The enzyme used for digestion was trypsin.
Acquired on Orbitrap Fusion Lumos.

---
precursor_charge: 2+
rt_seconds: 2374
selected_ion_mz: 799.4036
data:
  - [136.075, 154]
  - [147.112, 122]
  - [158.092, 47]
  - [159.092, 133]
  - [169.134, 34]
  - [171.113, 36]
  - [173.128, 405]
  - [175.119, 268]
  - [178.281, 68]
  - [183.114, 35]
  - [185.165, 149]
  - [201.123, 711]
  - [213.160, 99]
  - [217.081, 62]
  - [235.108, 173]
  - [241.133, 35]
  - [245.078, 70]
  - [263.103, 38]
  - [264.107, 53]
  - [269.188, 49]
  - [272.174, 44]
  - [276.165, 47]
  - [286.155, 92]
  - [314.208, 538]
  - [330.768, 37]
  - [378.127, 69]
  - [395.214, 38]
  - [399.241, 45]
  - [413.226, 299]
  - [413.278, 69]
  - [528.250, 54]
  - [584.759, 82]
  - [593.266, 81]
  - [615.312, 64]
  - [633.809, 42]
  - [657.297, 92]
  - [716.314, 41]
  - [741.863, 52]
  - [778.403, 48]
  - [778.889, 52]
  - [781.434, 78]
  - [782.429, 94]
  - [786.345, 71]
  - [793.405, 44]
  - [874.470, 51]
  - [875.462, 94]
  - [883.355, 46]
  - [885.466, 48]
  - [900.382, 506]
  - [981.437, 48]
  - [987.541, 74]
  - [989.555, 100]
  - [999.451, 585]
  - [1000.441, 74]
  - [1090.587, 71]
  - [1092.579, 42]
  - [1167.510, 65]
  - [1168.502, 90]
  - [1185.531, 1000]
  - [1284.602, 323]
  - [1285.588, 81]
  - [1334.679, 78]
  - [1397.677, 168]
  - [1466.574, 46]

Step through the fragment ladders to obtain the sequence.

Since the precursor at m/z 799.4036 has charge 2+, its neutral mass is 1596.793 Da.

The y ladder begins at 19.018 (water plus a proton) and is read from the C-terminus:
y1 175.119: +156.101 = R
y2 276.165: +101.046 = T
y3 413.226: +137.061 = H
y4 528.250: +115.024 = D
y5 657.297: +129.047 = E
y6 786.345: +129.048 = E
y7 900.382: +114.037 = N
y8 999.451: +99.069 = V
y9 1185.531: +186.080 = W
y10 1284.602: +99.071 = V
y11 1397.677: +113.075 = L/I
MH+ minus the last y ion: 200.12 = a gap, perhaps L/I + S, or T + V

b series from the N-terminal end, starting value H+ (1.007):
b2 201.123: +200.116 = a gap, perhaps L/I + S, or T + V
b3 314.208: +113.085 = L/I
b4 413.278: +99.070 = V

What the steps support is {200.116}LVWVNEEDHTR; they leave the rest open. Leu and Ile weigh the same, so both are written L.

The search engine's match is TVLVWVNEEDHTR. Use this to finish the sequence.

200.116 Da is TV, whose residues add up to 200.116.
Its calculated mass is 1596.790 Da, and the precursor gives 1596.793.

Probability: 0.99
Peak identities: 158.092: y1-NH3, 159.092: Imm-W, 173.128: a2, 175.119: y1, 183.114: b2-H2O, 185.165: int(VL-CO), 201.123: b2, 213.160: int(VL), 217.081: int(ED-CO), 245.078: int(ED), 276.165: y2, 286.155: int(VW), 314.208: b3, 395.214: y3-H2O, 399.241: int(LVW), 413.226: y3, 413.278: b4, 528.250: y4, 584.759: y9-NH3++, 593.266: y9++, 657.297: y5, 786.345: y6, 883.355: y7-NH3, 900.382: y7, 981.437: y8-H2O, 999.451: y8, 1167.510: y9-H2O, 1168.502: y9-NH3, 1185.531: y9, 1284.602: y10, 1397.677: y11